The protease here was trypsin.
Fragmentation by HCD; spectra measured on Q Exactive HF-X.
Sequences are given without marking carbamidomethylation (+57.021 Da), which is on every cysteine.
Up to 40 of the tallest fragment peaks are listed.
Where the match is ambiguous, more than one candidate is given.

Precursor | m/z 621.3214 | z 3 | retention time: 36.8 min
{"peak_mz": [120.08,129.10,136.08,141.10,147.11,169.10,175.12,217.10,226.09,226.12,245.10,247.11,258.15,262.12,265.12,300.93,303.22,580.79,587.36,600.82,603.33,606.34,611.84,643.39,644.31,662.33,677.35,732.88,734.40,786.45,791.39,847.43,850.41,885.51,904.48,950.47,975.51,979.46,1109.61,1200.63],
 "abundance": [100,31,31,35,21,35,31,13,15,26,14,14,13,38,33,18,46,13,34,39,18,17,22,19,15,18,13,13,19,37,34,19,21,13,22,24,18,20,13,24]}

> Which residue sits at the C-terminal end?
Arginine (R).

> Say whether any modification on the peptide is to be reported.
The answer is no.

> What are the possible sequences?
PATQTYPQALNCVDKR
Est. probability: 99%

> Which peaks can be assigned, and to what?
m/z 136.08: imm Y
m/z 141.10: a2
m/z 169.10: b2
m/z 175.12: y1
m/z 303.22: y2
m/z 600.82: y10^2+
m/z 644.31: b6-18
m/z 662.33: b6
m/z 677.35: y5
m/z 732.88: y12^2+
m/z 791.39: y6
m/z 847.43: y14^2+
m/z 904.48: y7
m/z 975.51: y8
m/z 1200.63: y10

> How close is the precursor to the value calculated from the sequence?
By calculation the m/z is 621.3124, which means an error of +14.6 ppm.

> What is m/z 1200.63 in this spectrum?
m/z 1200.63 is assigned as y10, that is, the last 10 residues (PQALNCVDKR), charge 1+.